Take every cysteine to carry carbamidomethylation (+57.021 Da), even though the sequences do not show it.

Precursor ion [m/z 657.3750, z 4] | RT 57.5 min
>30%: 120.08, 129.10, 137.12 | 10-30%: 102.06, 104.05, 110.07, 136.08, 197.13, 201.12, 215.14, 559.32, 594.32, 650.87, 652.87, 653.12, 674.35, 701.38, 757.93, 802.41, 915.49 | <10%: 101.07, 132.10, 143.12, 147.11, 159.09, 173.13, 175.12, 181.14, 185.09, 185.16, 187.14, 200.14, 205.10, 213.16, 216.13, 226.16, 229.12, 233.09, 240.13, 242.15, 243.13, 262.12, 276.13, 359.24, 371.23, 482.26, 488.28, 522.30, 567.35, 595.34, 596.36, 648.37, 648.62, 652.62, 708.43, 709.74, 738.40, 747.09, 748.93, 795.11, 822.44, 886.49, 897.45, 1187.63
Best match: ELKELIQKELTIGSKLQDAEIAR via the M+1 peak
Probability: 90%
Other possibilities: none found
Elemental formula: C115H201N31O38 | Bonds covered: 16 of 22
Peaks accounted for: a(2) = 215.14, y(13)++ = 701.38, y(11)++ = 594.32, precursor-NH3++++ = 652.87, y(6) = 674.35, y(14)++ = 757.93, precursor-NH3++++ 13C = 653.12, y(7) = 802.41, y(12)++ = 650.87, y(8) = 915.49, a(1) = 102.06, y(5) = 559.32, precursor-H2O++++ = 652.62, y(1) = 175.12, b(5)-H2O = 595.34, b(4)-H2O = 482.26, y(15)++ = 822.44, immonium Q = 101.07, b(2) = 243.13, b(6)-H2O = 708.43, y(16)++ = 886.49, y(11) = 1187.63, b(3) = 371.23, y(9)++ = 522.30, y(4) = 488.28, y(14)-H2O++ = 748.93, y(3) = 359.24

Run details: Species of origin: Homo sapiens. Sample details: material: cell lysate; method: SILAC, Q Exactive; silac pair: MCF-10A vs MCF-7. Proteins were proteolysed with trypsin. Fragmentation technique: HCD.